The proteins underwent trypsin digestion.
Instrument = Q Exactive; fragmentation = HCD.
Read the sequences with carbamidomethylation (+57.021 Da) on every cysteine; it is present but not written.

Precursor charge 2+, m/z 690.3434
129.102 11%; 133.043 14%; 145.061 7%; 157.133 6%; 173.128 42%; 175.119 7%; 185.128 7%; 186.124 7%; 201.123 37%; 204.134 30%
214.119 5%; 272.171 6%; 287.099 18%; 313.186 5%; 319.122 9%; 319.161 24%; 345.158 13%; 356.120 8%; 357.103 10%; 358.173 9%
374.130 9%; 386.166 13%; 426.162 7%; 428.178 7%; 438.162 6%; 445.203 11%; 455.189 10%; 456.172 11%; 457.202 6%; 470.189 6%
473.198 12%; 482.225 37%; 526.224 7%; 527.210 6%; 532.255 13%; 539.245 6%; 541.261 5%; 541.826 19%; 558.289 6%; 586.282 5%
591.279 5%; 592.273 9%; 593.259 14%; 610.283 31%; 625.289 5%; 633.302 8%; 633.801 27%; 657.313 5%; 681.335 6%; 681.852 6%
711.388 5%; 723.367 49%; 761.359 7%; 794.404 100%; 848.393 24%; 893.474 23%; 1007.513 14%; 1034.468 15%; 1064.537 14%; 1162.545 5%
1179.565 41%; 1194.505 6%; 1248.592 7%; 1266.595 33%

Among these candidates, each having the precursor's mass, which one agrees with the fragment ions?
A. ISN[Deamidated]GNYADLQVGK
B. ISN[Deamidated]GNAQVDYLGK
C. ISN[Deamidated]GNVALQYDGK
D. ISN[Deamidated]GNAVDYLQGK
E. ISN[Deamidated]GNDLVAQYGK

C, ISN[Deamidated]GNVALQYDGK. Count of matched b and y ions: 8 for A, 8 for B, 14 for C, 10 for D and 8 for E.

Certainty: very strong
Identified fragments: y2 at 204.134, y3 at 319.161, y4 at 482.225, y5 at 610.283, y6 at 723.367, y7 at 794.404, y8 at 893.474, y9 at 1007.513, y10 at 1064.537, y11 at 1179.565, y12 at 1266.595, y12^2 at 633.801, b2 at 201.123, b6 at 586.282, y1-H2O at 129.102, y2-H2O at 186.124, y5-H2O at 592.273, y5-NH3 at 593.259, y11-NH3 at 1162.545, y12-H2O at 1248.592, y12-NH3^2 at 625.289, b5-NH3 at 470.189, a2 at 173.128, a6 at 558.289, p-H2O^2 at 681.335, internal AL-CO at 157.133, internal AL at 185.128, internal NV at 214.119, internal N[Deamidated]GN at 287.099, internal ALQ at 313.186, internal SN[Deamidated]GN at 374.130, internal N[Deamidated]GNV at 386.166